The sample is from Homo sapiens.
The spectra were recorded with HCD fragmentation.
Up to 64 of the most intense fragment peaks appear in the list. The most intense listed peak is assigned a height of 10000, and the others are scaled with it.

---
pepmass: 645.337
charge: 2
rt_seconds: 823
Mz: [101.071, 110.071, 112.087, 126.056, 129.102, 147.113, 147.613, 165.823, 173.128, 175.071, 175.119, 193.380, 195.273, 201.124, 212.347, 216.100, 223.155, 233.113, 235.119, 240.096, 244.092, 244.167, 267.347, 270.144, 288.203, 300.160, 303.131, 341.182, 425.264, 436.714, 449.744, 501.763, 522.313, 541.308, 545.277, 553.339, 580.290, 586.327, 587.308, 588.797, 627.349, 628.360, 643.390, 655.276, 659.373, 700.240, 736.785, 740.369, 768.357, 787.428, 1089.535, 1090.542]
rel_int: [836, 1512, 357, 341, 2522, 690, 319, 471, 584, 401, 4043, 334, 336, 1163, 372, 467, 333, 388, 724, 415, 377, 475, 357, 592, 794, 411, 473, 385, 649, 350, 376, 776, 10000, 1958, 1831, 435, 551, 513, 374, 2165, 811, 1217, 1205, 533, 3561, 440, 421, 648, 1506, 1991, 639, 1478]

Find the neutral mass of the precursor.
1288.659 Da [(m/z − 1.00728) × 2].

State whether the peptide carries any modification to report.
No, nothing to report.

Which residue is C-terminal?
Arginine, written R.

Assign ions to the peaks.
mz,ion
101.071,Imm-Q
110.071,Imm-H
112.087,Imm-R-NH3
173.128,a2+
175.071,internal SS
175.119,y1+
201.124,b2+
235.119,internal HP
270.144,b3-H2O+
288.203,y2+
303.131,internal SSQ
425.264,y3+
449.744,y7-NH3++
501.763,y8++
522.313,y4+
545.277,y9++
580.290,y10-NH3++
588.797,y10++
659.373,y5+
740.369,a7+
768.357,b7+
787.428,y6+
1089.535,y9+

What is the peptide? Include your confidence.
ISSSQQHPHLR - secure

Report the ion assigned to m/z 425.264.
At m/z 425.264: y3+, corresponding to the last 3 residues (HLR), charge 1+.

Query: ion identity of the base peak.
That's y4+ at m/z 522.313, in other words the last 4 residues (PHLR), charge 1+.